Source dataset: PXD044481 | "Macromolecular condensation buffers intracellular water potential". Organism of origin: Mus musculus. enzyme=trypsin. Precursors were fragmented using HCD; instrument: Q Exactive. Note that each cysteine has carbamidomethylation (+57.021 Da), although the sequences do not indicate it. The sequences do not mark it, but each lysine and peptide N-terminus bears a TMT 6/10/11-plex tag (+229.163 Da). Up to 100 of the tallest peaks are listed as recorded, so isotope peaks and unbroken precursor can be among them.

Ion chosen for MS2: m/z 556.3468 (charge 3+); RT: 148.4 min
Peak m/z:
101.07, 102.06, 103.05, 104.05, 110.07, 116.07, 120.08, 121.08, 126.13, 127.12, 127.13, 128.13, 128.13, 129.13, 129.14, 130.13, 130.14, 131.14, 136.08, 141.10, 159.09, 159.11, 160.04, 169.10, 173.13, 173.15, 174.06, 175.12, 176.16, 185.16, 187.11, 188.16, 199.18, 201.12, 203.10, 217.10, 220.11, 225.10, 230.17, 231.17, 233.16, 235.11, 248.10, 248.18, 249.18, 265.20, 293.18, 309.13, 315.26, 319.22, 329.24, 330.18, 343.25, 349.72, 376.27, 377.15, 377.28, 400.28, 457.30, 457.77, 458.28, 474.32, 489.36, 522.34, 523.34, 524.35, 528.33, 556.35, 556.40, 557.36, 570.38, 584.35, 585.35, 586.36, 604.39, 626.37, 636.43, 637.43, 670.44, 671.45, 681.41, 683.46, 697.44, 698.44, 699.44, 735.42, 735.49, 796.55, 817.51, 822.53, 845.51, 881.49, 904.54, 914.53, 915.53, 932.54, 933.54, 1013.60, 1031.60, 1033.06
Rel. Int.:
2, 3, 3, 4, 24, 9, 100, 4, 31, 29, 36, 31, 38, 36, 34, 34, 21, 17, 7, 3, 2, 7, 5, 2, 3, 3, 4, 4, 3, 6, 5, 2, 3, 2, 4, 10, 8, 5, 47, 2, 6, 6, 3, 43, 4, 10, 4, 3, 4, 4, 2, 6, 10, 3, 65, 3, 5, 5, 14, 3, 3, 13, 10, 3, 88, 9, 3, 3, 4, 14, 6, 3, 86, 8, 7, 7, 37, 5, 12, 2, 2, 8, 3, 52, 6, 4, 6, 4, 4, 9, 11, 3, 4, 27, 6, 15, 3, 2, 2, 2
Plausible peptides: {"LGGQLFSVIFK": "secure, 99%"}
Elemental formula: C75[13C]8H133N15[15N]2O18 | Theoretical neutral mass: 1666.0224 Da | Precursor mass error: -2.3 ppm | Explained intensity: 78% | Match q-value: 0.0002 | Protein match: 4'-phosphopantetheine phosphatase (Pank4, Q80YV4) | Protein positions: 804-814 | Taxon: Mus musculus
What each peak is: 101.07 imm Q, 120.08 imm F, 121.08 imm F M+1, 126.13 reporter ion, 127.12 reporter ion, 127.13 reporter ion, 128.13 reporter ion, 128.13 reporter ion, 129.13 reporter ion, 129.14 reporter ion, 130.13 reporter ion, 130.14 reporter ion, 131.14 reporter ion, 159.11 int(SV-CO), 169.10 int(SV-H2O), 187.11 int(SV), 217.10 int(FS-H2O), 230.17 cleaved tag, 231.17 cleaved tag M+1, 235.11 int(FS), 315.26 a1, 343.25 b1, 376.27 y1, 377.28 y1 M+1, 400.28 b2, 457.30 b3, 523.34 y2, 524.35 y2 M+1, 557.36 a4, 585.35 b4, 586.36 b4 M+1, 636.43 y3, 637.43 y3 M+1, 670.44 a5, 671.45 a5 M+1, 681.41 b5-NH3, 698.44 b5, 699.44 b5 M+1, 735.49 y4, 817.51 a6, 822.53 y5, 845.51 b6, 904.54 a7, 914.53 b7-H2O, 915.53 b7-H2O M+1, 932.54 b7, 933.54 b7 M+1, 1013.60 b8-H2O, 1031.60 b8